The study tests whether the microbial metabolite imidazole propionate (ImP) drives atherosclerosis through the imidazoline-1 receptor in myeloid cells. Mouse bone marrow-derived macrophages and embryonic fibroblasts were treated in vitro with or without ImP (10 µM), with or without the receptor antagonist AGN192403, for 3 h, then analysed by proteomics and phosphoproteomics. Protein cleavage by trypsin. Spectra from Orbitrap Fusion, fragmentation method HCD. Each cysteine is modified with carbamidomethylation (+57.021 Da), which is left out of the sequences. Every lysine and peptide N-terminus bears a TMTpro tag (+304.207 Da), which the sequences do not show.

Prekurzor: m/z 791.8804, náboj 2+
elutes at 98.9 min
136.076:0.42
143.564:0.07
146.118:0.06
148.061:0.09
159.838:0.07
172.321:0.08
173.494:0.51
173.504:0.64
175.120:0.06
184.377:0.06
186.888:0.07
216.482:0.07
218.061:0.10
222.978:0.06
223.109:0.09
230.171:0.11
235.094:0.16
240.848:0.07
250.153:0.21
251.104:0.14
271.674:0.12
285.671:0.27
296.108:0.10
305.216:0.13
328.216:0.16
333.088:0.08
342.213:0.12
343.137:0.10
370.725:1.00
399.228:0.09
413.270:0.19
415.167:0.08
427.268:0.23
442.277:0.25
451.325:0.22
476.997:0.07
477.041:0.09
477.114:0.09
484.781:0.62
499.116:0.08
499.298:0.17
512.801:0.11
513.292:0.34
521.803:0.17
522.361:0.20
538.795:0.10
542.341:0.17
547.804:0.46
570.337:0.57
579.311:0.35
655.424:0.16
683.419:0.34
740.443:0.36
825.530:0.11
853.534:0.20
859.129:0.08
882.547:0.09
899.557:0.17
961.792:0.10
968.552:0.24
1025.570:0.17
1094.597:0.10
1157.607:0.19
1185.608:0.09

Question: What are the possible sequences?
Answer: HGAIGLDGCYSE
Assignment confidence: firm, 99%

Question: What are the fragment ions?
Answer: 148.061 is y1, 235.094 is y2, 442.277 is b1, 499.298 is b2, 570.337 is b3, 683.419 is b4, 740.443 is b5, 853.534 is b6, 427.268 is b6++, 968.552 is b7, 484.781 is b7++, 1025.570 is b8, 513.292 is b8++, 1185.608 is b9, 542.341 is a3, 655.424 is a4, 825.530 is a6, 1157.607 is a9, 333.088 is DGC internal, 399.228 is IGLD internal, 136.076 is immonium Y, 305.216 is tag ion